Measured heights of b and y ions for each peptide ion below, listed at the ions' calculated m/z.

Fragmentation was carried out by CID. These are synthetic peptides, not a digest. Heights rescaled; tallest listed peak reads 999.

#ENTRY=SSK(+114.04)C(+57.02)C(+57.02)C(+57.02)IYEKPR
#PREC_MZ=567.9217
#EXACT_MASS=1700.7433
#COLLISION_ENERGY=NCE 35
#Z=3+
n	Peak m/z	Intensity	Ion
1	175.071	38	b2+
2	200.637	25	y3++
3	265.158	25	y4++
4	272.172	101	y2+
5	346.690	139	y5++
6	369.139	25	b5++
7	400.267	240	y3+
8	403.232	76	y6++
9	417.209	164	b3+
10	449.154	25	b6++
11	483.247	126	y7++
12	505.696	38	b7++
13	529.309	215	y4+
14	577.240	25	b4+
15	643.278	999	y9++
16	651.749	13	b9++
17	692.373	556	y5+
18	737.271	38	b5+
19	764.347	430	y10++
20	805.457	101	y6+
21	807.863	51	y11++
22	897.301	38	b6+
23	965.487	25	y7+
24	1010.385	38	b7+
//

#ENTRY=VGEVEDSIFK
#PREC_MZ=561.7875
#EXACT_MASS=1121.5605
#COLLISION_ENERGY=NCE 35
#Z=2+
n	Peak m/z	Intensity	Ion
1	286.140	420	b3+
2	294.181	180	y2+
3	369.687	30	y6++
4	385.208	220	b4+
5	407.265	50	y3+
6	419.221	20	y7++
7	483.743	70	y8++
8	494.297	170	y4+
9	512.253	50	y9++
10	514.251	80	b5+
11	609.324	370	y5+
12	629.278	60	b6+
13	716.310	10	b7+
14	738.367	999	y6+
15	829.394	50	b8+
16	837.435	659	y7+
17	966.478	210	y8+
18	976.462	60	b9+
19	1023.499	350	y9+
//

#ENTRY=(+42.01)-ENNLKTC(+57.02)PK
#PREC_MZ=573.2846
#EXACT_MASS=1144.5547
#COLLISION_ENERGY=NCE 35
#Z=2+
n	Peak m/z	Intensity	Ion
1	244.166	200	y2+
2	286.103	50	b2+
3	371.690	20	b6++
4	373.715	20	y6++
5	400.146	290	b3+
6	404.196	160	y3+
7	430.737	120	y7++
8	487.758	999	y8++
9	505.244	509	y4+
10	513.230	180	b4+
11	633.339	549	y5+
12	742.373	70	b6+
13	746.423	230	y6+
14	860.466	90	y7+
15	902.404	120	b7+
16	974.509	50	y8+
17	999.456	10	b8+
//

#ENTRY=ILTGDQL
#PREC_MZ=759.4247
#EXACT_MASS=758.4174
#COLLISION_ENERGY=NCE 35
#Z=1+
n	Peak m/z	Intensity	Ion
1	227.175	30	b2+
2	260.160	60	y2+
3	328.223	60	b3+
4	375.187	70	y3+
5	385.245	90	b4+
6	432.209	110	y4+
7	500.271	270	b5+
8	533.257	999	y5+
9	628.330	699	b6+
10	646.341	150	y6+
//

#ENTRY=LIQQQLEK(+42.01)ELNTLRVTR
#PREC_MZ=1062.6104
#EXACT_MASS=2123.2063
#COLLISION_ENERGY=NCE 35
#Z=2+
n	Peak m/z	Intensity	Ion
1	355.234	130	b3+
2	375.235	250	y3+
3	483.293	140	b4+
4	486.801	100	y8++
5	531.336	60	y4+
6	551.322	40	y9++
7	576.817	60	b9++
8	611.351	240	b5+
9	633.359	50	b10++
10	636.375	450	y10++
11	644.420	70	y5+
12	690.380	40	b11++
13	700.896	60	y11++
14	724.435	160	b6+
15	740.904	90	b12++
16	745.468	190	y6+
17	757.438	150	y12++
18	797.446	100	b13++
19	821.468	200	y13++
20	853.478	220	b7+
21	859.511	230	y7+
22	875.497	80	b14++
23	885.497	240	y14++
24	925.031	70	b15++
25	949.526	280	y15++
26	972.595	999	y8+
27	975.555	60	b16++
28	1006.068	300	y16++
29	1023.583	490	b8+
30	1101.637	170	y9+
31	1152.626	320	b9+
32	1265.710	210	b10+
33	1271.743	879	y10+
34	1379.753	70	b11+
35	1400.786	140	y11+
36	1480.801	50	b12+
37	1513.870	50	y12+
38	1593.885	30	b13+
39	1641.928	10	y13+
40	1749.986	290	b14+
41	1769.987	20	y14+
42	1849.054	120	b15+
43	1898.045	10	y15+
44	1950.102	470	b16+
//

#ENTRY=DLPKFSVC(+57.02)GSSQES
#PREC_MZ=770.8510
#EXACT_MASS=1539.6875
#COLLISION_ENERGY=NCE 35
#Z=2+
n	Peak m/z	Intensity	Ion
1	450.183	20	y4+
2	454.266	20	b4+
3	537.215	10	y5+
4	594.237	50	y6+
5	601.334	40	b5+
6	653.808	20	b12++
7	656.796	999	y12++
8	688.366	40	b6+
9	713.338	50	y13++
10	718.330	360	b13++
11	754.267	230	y7+
12	787.435	70	b7+
13	853.336	40	y8+
14	940.368	30	y9+
15	947.466	70	b8+
16	1004.487	20	b9+
17	1087.436	50	y10+
18	1091.519	50	b10+
19	1178.551	30	b11+
20	1306.610	40	b12+
21	1312.584	30	y12+
//

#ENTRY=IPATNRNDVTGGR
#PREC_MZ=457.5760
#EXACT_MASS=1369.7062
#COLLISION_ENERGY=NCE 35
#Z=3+
n	Peak m/z	Intensity	Ion
1	211.144	69	b2+
2	390.210	138	y4+
3	441.725	103	b8++
4	489.278	69	y5+
5	491.259	34	b9++
6	545.273	138	y10++
7	580.792	999	y11++
8	629.318	689	y12++
//

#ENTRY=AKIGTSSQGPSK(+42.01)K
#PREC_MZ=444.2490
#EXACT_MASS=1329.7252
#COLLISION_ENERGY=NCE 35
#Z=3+
n	Peak m/z	Intensity	Ion
1	147.113	20	y1+
2	200.139	170	b2+
3	251.155	280	y4++
4	279.666	340	y5++
5	313.223	50	b3+
6	317.218	20	y2+
7	323.182	70	b7++
8	343.695	120	y6++
9	370.245	60	b4+
10	387.211	300	y7++
11	404.250	100	y3+
12	415.722	160	b9++
13	430.727	80	y8++
14	471.293	50	b5+
15	481.251	50	y9++
16	501.303	559	y4+
17	509.762	120	y10++
18	558.325	999	y5+
19	566.304	490	y11++
20	592.817	40	b12++
21	630.351	40	y12++
22	645.357	140	b7+
23	686.383	50	y6+
24	773.415	140	y7+
25	830.437	60	b9+
//

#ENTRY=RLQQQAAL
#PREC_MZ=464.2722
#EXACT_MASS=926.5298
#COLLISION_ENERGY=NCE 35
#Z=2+
n	Peak m/z	Intensity	Ion
1	203.139	60	y2+
2	274.176	10	y3+
3	327.688	10	b5++
4	363.206	320	b6++
5	398.725	999	b7++
6	402.235	10	y4+
7	526.310	20	b4+
8	530.293	20	y5+
9	654.368	40	b5+
10	725.405	160	b6+
11	796.442	150	b7+
//

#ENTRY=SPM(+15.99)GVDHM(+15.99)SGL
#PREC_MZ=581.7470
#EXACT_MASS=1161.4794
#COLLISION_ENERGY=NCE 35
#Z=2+
n	Peak m/z	Intensity	Ion
1	185.092	37	b2+
2	189.123	37	y2+
3	276.155	86	y3+
4	332.127	62	b3+
5	370.655	74	b7++
6	389.149	86	b4+
7	423.191	160	y4+
8	444.173	419	b8++
9	488.217	987	b5+
10	489.705	999	y9++
11	516.200	703	b10++
12	538.231	801	y10++
13	560.250	271	y5+
14	603.244	185	b6+
15	675.277	703	y6+
16	740.303	234	b7+
17	774.345	123	y7+
18	831.367	740	y8+
19	887.339	173	b8+
20	974.371	86	b9+
21	978.402	222	y9+
22	1031.392	74	b10+
//

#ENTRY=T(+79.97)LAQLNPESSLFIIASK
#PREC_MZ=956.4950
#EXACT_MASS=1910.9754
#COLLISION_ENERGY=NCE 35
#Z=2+
n	Peak m/z	Intensity	Ion
1	295.105	10	b2+
2	305.182	130	y3+
3	366.142	50	b3+
4	418.266	140	y4+
5	494.201	30	b4+
6	531.350	90	y5+
7	596.335	30	y11++
8	607.285	100	b5+
9	653.356	20	y12++
10	678.419	80	y6+
11	709.898	10	y13++
12	721.328	80	b6+
13	773.927	480	y14++
14	791.503	80	y7+
15	809.446	230	y15++
16	818.381	20	b7+
17	865.988	50	y16++
18	878.535	90	y8+
19	947.423	70	b8+
20	965.567	60	y9+
21	1094.609	40	y10+
22	1121.487	10	b10+
23	1191.662	999	y11+
24	1305.705	509	y12+
25	1381.640	10	b12+
26	1418.789	170	y13+
27	1494.724	20	b13+
28	1546.848	140	y14+
29	1607.808	50	b14+
30	1617.885	10	y15+
31	1678.845	10	b15+
//

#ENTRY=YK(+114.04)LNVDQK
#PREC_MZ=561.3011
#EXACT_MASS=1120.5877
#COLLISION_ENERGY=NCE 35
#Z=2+
n	Peak m/z	Intensity	Ion
1	275.171	270	y2+
2	366.706	20	b5++
3	390.198	170	y3+
4	406.208	290	b2+
5	424.219	10	b6++
6	479.769	130	y7++
7	489.267	80	y4+
8	519.293	180	b3+
9	603.310	270	y5+
10	633.336	50	b4+
11	716.394	999	y6+
12	732.404	160	b5+
13	847.431	529	b6+
14	958.532	40	y7+
15	975.489	80	b7+
//